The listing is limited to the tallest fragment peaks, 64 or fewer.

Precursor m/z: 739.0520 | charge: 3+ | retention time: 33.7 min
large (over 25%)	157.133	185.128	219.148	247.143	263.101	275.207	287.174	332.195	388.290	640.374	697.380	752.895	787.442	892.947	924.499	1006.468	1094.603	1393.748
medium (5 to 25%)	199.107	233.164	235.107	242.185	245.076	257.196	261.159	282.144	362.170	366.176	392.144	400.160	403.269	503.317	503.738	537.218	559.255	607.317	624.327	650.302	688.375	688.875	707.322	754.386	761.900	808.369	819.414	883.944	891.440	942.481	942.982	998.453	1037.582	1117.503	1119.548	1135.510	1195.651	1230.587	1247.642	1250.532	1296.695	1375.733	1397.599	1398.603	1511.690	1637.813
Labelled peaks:
mz,ion
275.207,y2
388.290,y3
503.317,y4
640.374,y5
787.442,y6
924.499,y7
1037.582,y8
1094.603,y9
1195.651,y10
1296.695,y11
1393.748,y12
697.380,y12(2+)
761.900,y13(2+)
1637.813,y14
819.414,y14(2+)
892.947,y15(2+)
942.481,y16(2+)
185.128,b2
332.195,b3
257.196,y2-H2O
1375.733,y12-H2O
688.375,y12-H2O(2+)
752.895,y13-H2O(2+)
883.944,y15-H2O(2+)
157.133,a2
199.107,int(PT)
219.148,int(FV-CO)
233.164,int(LF-CO)
235.107,int(FD-CO)
242.185,int(IK)
245.076,int(DE)
247.143,int(FV)
261.159,int(LF)
263.101,int(FD)
362.170,int(VFD)
366.176,int(HDI)
392.144,int(FDE)
400.160,int(FHD)
537.218,int(HFHD)
607.317,int(PTTGLH)
688.875,y12-H2O(2+) M+1
942.982,y16(2+) M+1
Assignment: ALFVFDEPTTGLHFHDIKK, high
Modifications: none
Explained intensity: 80%
Cleavages seen: 16 of 18
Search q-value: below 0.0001
From protein: UvrABC system protein A (Fjoh_2429, A5FH69)
Position in protein: 843-861
Protein's organism: Flavobacterium johnsoniae
Observed mass: 2214.134 Da

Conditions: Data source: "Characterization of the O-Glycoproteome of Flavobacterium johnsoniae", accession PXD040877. Source organism: Flavobacterium johnsoniae UW101. Digestion protease: trypsin. Mass spectrometer: Orbitrap Fusion Lumos.